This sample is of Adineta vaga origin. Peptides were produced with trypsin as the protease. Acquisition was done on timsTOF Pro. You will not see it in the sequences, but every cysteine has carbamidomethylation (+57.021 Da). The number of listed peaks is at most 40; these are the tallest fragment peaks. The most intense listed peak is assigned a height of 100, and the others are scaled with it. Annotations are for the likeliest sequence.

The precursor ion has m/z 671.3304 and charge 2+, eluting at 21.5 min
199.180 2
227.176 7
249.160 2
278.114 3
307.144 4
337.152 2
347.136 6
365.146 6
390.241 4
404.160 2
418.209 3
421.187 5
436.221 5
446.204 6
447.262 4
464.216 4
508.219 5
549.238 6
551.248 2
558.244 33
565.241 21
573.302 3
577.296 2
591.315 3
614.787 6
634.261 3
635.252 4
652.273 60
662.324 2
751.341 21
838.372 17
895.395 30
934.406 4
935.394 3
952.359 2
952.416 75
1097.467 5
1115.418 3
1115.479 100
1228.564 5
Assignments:
y11+: 1115.479
y10+: 952.416
y6+: 652.273
y11++: 558.244
y9+: 895.395
y5+: 565.241
y7+: 751.341
y8+: 838.372
b2+: 227.176
y12++: 614.787
y11-H2O++: 549.238
int YGGS: 365.146
y11-H2O+: 1097.467
y3+: 421.187
y4+: 508.219
y12+: 1228.564
y6-NH3+: 635.252
y2+: 307.144
y10-H2O+: 934.406
b3+: 390.241
b4+: 447.262
int YGG: 278.114
y6-H2O+: 634.261
y10-NH3+: 935.394
b6+: 591.315
b6-H2O+: 573.302
a2+: 199.180
y3-NH3+: 404.160
precursor-H2O++: 662.324
Top hit: IIYGGSVSGSNCK, probability 99%
PTMs: only the fixed ones | Error: +5.1 ppm | Bonds covered: 11 of 12 | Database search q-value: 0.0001 | Precursor neutral mass: 1340.646 Da | Stretches of unproven order: C12-K13